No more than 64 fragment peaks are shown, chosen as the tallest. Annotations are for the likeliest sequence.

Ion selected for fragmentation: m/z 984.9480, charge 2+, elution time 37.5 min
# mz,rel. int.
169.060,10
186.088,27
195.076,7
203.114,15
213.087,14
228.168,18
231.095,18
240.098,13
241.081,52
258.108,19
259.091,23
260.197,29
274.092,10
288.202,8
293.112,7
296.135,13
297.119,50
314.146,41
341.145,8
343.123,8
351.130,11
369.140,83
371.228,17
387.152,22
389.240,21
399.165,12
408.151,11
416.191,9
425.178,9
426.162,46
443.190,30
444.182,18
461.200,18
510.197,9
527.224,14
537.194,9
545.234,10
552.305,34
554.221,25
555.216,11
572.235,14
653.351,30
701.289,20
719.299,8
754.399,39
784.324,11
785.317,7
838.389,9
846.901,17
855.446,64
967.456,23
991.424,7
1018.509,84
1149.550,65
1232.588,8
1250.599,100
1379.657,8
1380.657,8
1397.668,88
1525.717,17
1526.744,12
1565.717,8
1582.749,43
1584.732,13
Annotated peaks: 260.197: y2 +LK | 389.240: y3 +E | 552.305: y4 +Y | 653.351: y5 +T | 754.399: y6 +T | 855.446: y7 +T | 1018.509: y8 +Y | 1149.550: y9 +M | 1250.599: y10 +T | 1397.668: y11 +F | 1525.717: y12 +Q | 1582.749: y13 +G | 259.091: b2 +EE | 387.152: b3 +Q | 572.235: b5 +GQ | 719.299: b6 +F | 371.228: y3-H2O | 1232.588: y10-H2O | 1379.657: y11-H2O | 1565.717: y13-NH3 | 846.901: y14-H2O²⁺ | 241.081: b2-H2O | 369.140: b3-H2O | 426.162: b4-H2O | 554.221: b5-H2O | 701.289: b6-H2O | 231.095: a2 | 186.088: internal QG | 240.098: internal EQ-H2O | 258.108: internal EQ | 293.112: internal YE | 314.146: internal QGQ | 443.190: internal EQGQ | 1380.657: y11-H2O iso1
Call: EEQGQFTMYTTTYELK
Confidence: 99%
Calculated monoisotopic mass: 1967.8823 Da | Intensity explained: 75% | Backbone bonds with an ion: 13 of 15 | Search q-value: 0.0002 | Protein match: Lipocalin 2 (LCN2, A0A9L0SLH9) | Location: 172-187 | Neutral mass: 1967.881 Da

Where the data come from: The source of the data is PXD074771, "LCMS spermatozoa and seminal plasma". Species: Equus caballus. Recorded for this sample: material: spermatozoa (semen pellet). Protein cleavage by trypsin. Setup: Q Exactive HF, HCD.